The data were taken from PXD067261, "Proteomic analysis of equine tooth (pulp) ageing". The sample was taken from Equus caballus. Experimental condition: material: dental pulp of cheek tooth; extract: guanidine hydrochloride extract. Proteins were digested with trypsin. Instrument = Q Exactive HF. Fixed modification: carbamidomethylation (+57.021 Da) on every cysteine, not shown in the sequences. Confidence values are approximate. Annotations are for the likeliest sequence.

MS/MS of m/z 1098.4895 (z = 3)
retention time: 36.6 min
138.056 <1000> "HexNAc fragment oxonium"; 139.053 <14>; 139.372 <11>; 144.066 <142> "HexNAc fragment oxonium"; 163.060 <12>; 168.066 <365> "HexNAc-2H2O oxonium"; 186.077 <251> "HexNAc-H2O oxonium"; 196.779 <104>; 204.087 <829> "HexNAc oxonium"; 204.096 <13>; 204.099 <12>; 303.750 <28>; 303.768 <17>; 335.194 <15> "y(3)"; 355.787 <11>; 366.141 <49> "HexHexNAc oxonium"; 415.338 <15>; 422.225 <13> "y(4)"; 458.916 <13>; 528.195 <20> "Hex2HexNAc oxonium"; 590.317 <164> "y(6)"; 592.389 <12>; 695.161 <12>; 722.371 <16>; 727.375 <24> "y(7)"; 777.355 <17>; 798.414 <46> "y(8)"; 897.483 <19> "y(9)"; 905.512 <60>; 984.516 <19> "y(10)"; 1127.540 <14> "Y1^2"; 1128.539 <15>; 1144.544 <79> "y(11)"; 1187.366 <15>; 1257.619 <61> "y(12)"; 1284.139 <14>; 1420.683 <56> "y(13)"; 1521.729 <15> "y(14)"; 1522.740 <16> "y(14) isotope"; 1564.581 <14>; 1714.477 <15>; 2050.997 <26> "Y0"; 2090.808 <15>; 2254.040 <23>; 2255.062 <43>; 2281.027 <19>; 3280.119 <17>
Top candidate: SSLNQTYICSVAHPASSTK plus an N-glycan near 1241 Da; its composition is open, taking the precursor as the M+1 isotope peak (prob. 0.90)